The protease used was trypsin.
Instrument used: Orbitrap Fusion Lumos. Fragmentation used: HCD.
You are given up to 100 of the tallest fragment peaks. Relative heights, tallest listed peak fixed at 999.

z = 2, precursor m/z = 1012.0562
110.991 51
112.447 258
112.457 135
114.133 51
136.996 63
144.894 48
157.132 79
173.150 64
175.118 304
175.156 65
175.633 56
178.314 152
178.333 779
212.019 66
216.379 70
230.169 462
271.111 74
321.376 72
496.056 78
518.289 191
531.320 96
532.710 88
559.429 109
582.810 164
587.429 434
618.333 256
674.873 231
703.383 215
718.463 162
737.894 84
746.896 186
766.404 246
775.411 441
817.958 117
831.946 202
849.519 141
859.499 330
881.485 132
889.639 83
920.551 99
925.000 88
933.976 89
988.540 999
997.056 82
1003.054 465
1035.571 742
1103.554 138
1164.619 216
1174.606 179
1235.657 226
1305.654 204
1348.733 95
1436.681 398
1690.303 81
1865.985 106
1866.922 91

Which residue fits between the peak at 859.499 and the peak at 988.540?
Difference 129.041, in line with glutamate (E) (residue mass 129.043).

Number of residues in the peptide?
Length: 15 residues.

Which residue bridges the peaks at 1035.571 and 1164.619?
Here the gap is 129.048, a match for glutamate (E) with its residue mass of 129.043.

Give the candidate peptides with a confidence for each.
  [TMT6plex]-K[TMT6plex]MMADEALGSGLVSR (confidence 99%)

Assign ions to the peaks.
175.12 y1, 230.17 intact tag, 531.32 y5, 559.43 a1, 587.43 b1, 618.33 b7++, 674.87 b8++, 703.38 b9++, 718.46 b2, 737.89 b10-H2O++, 746.90 b10++, 766.40 b11-H2O++, 775.41 b11++, 831.95 b12++, 849.52 b3, 859.50 y9, 881.49 b13++, 920.55 b4, 925.00 b14++, 988.54 y10, 1003.05 precursor-H2O++, 1035.57 b5, 1103.55 y11, 1164.62 b6, 1174.61 y12, 1235.66 b7, 1305.65 y13, 1348.73 b8, 1436.68 y14

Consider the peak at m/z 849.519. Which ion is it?
What appears at m/z 849.519 is b3, namely the first 3 residues (KMM), charge 1+.

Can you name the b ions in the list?
b1, b2, b3, b4, b5, b6, b7, b8, b9, b10, b11, b12, b13 and b14.

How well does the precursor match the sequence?
Calculation gives m/z 1012.0577, hence an error of -1.4 ppm.

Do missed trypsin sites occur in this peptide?
1, located after K1.